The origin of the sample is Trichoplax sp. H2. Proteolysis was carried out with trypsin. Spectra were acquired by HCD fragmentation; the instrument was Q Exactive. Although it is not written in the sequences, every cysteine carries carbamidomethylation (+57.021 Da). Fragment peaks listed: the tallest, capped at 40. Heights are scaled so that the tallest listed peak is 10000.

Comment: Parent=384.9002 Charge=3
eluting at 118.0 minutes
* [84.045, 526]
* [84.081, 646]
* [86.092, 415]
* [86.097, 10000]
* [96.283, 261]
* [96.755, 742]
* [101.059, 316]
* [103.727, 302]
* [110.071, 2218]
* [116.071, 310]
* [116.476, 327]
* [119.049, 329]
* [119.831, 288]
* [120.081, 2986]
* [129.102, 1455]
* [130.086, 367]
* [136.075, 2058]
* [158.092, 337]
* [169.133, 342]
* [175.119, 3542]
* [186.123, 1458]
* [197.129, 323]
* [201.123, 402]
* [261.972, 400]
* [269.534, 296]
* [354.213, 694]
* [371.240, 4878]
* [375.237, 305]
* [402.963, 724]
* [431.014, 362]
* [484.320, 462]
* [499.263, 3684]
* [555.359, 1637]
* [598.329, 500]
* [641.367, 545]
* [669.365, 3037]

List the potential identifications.
1) RLNDVAIPVR (0.99)

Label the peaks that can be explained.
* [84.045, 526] [?]
* [84.081, 646] [?]
* [86.092, 415] [?]
* [86.097, 10000] [imm. L/I]
* [96.283, 261] [?]
* [96.755, 742] [?]
* [101.059, 316] [?]
* [103.727, 302] [?]
* [110.071, 2218] [?]
* [116.071, 310] [?]
* [116.476, 327] [?]
* [119.049, 329] [?]
* [119.831, 288] [?]
* [120.081, 2986] [?]
* [129.102, 1455] [?]
* [130.086, 367] [?]
* [136.075, 2058] [?]
* [158.092, 337] [y(1)-NH3]
* [169.133, 342] [internal PV-CO]
* [175.119, 3542] [y(1)]
* [186.123, 1458] [y(3)++]
* [197.129, 323] [internal PV]
* [201.123, 402] [?]
* [261.972, 400] [?]
* [269.534, 296] [?]
* [354.213, 694] [y(3)-NH3]
* [371.240, 4878] [y(3)]
* [375.237, 305] [?]
* [402.963, 724] [?]
* [431.014, 362] [?]
* [484.320, 462] [y(4)]
* [499.263, 3684] [b(4)]
* [555.359, 1637] [y(5)]
* [598.329, 500] [b(5)]
* [641.367, 545] [a(6)]
* [669.365, 3037] [b(6)]

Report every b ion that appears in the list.
b4, b5 and b6.

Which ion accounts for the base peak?
The signal at m/z 86.097 corresponds to imm. L/I, namely the immonium ion of leucine or isoleucine.

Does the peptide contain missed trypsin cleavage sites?
The number of missed sites is 1: after R1.

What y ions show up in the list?
y1, y3, y4 and y5.